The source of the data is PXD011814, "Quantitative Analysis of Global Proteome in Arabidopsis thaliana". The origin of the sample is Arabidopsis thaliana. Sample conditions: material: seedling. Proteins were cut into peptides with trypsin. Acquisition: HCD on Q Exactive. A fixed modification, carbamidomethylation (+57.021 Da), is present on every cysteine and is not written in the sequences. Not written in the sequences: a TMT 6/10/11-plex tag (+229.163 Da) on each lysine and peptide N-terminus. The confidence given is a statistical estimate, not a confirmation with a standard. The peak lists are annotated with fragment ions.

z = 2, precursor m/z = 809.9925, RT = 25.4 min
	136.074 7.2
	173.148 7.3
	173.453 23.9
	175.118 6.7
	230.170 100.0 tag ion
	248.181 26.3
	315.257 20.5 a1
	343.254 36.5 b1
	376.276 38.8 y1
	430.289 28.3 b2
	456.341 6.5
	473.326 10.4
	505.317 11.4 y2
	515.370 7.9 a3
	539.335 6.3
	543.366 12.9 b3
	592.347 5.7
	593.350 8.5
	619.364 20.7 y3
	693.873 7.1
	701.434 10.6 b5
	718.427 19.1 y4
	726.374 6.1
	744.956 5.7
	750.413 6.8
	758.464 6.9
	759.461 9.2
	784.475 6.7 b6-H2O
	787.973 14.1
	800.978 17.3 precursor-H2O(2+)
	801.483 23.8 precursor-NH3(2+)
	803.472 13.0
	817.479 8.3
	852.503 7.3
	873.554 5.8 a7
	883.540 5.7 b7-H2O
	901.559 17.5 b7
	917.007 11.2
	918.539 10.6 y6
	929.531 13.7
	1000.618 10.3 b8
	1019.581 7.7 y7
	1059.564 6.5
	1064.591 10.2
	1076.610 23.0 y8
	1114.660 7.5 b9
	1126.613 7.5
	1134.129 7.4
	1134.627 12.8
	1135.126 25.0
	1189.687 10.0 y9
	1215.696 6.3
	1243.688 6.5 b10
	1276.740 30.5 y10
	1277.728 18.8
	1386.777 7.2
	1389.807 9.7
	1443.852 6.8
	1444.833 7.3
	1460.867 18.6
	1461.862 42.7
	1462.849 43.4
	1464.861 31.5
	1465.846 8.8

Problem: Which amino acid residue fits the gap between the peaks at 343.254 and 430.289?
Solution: The separation is 87.035, consistent with serine (S) at residue mass 87.032.

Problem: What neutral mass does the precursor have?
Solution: The expression (m/z − 1.00728) × 2 evaluates to 1617.970 Da.

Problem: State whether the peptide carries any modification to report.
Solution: No modification to report.

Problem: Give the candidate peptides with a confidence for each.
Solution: LSIGTTVVNEK, firm